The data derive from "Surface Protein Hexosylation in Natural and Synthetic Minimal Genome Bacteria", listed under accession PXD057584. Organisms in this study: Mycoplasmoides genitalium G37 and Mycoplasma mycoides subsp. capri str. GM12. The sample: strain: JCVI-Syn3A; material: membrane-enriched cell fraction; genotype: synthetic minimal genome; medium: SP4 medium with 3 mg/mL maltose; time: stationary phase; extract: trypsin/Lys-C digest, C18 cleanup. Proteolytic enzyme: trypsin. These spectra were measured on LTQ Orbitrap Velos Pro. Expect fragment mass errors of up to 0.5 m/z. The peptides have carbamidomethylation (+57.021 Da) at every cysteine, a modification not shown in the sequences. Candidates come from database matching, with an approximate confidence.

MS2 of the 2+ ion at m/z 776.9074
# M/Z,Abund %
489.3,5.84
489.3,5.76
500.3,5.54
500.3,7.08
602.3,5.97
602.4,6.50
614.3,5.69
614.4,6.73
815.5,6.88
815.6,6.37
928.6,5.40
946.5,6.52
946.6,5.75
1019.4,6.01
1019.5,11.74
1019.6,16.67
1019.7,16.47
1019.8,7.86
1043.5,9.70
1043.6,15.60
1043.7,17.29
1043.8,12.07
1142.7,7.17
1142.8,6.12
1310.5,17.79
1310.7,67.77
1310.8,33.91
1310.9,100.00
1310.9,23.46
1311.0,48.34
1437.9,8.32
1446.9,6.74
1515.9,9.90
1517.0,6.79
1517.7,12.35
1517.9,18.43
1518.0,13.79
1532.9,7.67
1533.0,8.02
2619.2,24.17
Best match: NQPAVDINVLQGER, probability 90%
Elemental formula: C65H109N21O23; Share of listed intensity explained: 24%; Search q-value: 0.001; Peptide ends: one end was not made by the enzyme
Fragment matches:
mz,ion
489.3,y4
602.4,y5
815.5,y7
928.6,y8
1043.7,y9
1142.7,y10
1310.9,y12